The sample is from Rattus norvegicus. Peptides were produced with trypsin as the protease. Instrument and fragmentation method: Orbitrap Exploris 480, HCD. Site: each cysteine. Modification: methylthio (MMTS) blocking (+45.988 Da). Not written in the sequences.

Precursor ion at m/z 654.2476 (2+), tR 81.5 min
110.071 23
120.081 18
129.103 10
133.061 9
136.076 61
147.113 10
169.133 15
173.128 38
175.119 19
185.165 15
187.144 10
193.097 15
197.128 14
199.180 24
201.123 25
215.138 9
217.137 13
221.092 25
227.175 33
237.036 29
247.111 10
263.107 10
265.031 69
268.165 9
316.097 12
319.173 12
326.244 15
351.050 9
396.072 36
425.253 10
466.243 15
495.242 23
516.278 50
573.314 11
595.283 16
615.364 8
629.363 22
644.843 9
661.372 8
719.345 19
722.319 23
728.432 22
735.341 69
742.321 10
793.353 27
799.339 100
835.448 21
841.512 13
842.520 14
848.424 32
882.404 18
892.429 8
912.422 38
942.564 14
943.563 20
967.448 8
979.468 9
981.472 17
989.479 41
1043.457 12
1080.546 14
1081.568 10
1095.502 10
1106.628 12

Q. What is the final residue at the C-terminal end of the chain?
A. R (arginine).

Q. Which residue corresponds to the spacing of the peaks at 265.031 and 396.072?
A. The distance between the peaks is 131.041, which fits the residue mass of methionine (M), 131.040.

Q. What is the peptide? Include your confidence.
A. DCMLGM(ox)EFSGR
Certainty: 99%

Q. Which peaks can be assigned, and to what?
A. [(175.119, "y1"), (319.173, "y3"), (466.243, "y4"), (595.283, "y5"), (742.321, "y6"), (799.339, "y7"), (912.422, "y8"), (1043.457, "y9"), (265.031, "b2"), (396.072, "b3"), (735.341, "y7-CH4SO"), (848.424, "y8-CH4SO"), (979.468, "y9-CH4SO"), (237.036, "a2"), (120.081, "imm. F")]
Likely co-fragmented peptide: SLYTLVLPQGSK/2 at m/z 653.38, with y1 147.113, b2 201.123, y5 516.278, y6 629.363, y7 728.432, y8 841.512, y9 942.564